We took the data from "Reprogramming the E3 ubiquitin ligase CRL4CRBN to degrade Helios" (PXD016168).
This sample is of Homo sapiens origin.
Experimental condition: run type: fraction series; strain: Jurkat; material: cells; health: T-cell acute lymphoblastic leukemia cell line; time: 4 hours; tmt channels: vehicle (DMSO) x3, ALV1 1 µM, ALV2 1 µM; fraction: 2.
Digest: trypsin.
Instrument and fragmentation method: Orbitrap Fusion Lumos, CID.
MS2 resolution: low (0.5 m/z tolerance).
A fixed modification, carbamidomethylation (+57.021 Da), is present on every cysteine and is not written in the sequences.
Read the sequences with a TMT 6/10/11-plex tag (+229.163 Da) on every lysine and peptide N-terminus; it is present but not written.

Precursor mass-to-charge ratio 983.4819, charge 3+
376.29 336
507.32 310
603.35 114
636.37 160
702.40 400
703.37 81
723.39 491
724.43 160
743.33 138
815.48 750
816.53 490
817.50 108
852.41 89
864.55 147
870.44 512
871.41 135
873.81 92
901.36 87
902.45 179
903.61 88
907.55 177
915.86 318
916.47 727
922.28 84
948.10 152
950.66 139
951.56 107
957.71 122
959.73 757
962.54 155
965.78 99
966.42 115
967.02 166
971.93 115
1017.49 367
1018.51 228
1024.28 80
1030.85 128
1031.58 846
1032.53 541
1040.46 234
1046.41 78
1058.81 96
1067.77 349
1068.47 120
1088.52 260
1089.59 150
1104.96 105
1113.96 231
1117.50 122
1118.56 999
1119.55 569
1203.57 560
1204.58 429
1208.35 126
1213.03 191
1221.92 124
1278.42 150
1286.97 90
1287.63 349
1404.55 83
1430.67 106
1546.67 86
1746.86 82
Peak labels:
  376.29 y1
  507.32 y2
  603.35 b4
  636.37 y3
  702.40 b5
  703.37 b5 isotope
  723.39 y4
  724.43 y4 isotope
  815.48 b6
  816.53 b6 isotope
  852.41 y5-H2O
  864.55 b15-H2O²⁺
  870.44 y5
  871.41 y5 isotope
  873.81 b15²⁺
  902.45 b7
  903.61 b7 isotope
  915.86 y14²⁺
  950.66 y15-H2O²⁺
  957.71 b17-H2O²⁺
  959.73 y15²⁺
  966.42 b17²⁺
  1017.49 y6
  1018.51 y6 isotope
  1024.28 y16²⁺
  1031.58 b8
  1032.53 b8 isotope
  1040.46 b18²⁺
  1067.77 y17²⁺
  1088.52 y7
  1089.59 y7 isotope
  1113.96 b19²⁺
  1118.56 b9
  1119.55 b9 isotope
  1203.57 y8
  1204.58 y8 isotope
  1221.92 b21²⁺
  1286.97 b22²⁺
  1430.67 b12
First choice: ASSQVLSESPSQDSLDAFM(+15.99)SEMK - very high, 99%
Formula: C118[13C]8H204N28[15N]2O46S2 | Share of listed intensity explained: 76% | Bonds covered: 15 of 22 | Species: Homo sapiens | Order not shown by the fragments: A1-Q4, P10-Q12, D13-L15